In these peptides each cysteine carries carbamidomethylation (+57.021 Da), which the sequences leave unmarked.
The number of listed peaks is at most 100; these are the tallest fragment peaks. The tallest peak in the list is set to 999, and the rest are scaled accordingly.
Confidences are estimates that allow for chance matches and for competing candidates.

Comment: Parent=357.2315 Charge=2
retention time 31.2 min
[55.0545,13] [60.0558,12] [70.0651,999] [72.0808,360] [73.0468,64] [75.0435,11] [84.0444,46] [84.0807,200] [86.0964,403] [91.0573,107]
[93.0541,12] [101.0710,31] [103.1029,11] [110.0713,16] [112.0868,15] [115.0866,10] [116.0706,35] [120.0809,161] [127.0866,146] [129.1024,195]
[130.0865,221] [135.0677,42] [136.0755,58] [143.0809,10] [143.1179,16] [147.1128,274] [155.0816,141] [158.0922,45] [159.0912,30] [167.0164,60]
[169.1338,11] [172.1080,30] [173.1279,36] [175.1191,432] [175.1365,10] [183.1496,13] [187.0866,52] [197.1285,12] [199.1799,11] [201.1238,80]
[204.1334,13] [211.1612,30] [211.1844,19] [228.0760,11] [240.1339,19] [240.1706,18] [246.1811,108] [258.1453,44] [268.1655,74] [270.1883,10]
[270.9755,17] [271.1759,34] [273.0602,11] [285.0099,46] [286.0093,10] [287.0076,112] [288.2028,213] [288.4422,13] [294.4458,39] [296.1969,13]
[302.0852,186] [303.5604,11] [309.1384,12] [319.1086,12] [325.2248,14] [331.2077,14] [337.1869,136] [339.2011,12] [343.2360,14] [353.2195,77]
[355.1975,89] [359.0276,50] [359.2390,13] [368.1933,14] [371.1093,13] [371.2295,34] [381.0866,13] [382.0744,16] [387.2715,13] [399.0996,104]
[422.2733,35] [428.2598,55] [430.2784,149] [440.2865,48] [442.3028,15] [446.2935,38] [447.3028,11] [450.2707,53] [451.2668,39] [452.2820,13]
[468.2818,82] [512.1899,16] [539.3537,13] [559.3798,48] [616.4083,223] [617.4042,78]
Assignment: PGLSLVK
Assignment confidence: 75%
Other contenders: TVAVPVK 20%
More than one peptide fits the precursor and some of the fragments.
Neutral mass: 712.448 Da
Explained peaks (best match):
- 70.07: imm(P)
- 72.08: imm(V)
- 84.08: imm(K-NH3)
- 86.10: imm(L/I)
- 127.09: a2
- 129.10: y1-H2O
- 130.09: y1-NH3
- 147.11: y1
- 155.08: b2
- 173.13: int. LS-CO
- 201.12: int. LS
- 240.13: int. GLS-H2O
- 240.17: a3
- 246.18: y2
- 258.15: int. GLS
- 268.17: b3
- 337.19: b4-H2O
- 355.20: b4
- 371.23: int. GLSL
- 440.29: a5
- 446.29: y4
- 450.27: b5-H2O
- 468.28: b5
- 559.38: y5
- 616.41: y6

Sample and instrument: organism=Homo sapiens. The sample: material: aortic valve leaflet; extract: 4 M guanidine hydrochloride extract (core matrisome), deglycosylated. The peptides come from proteins digested with trypsin. Setup: Q Exactive HF, HCD.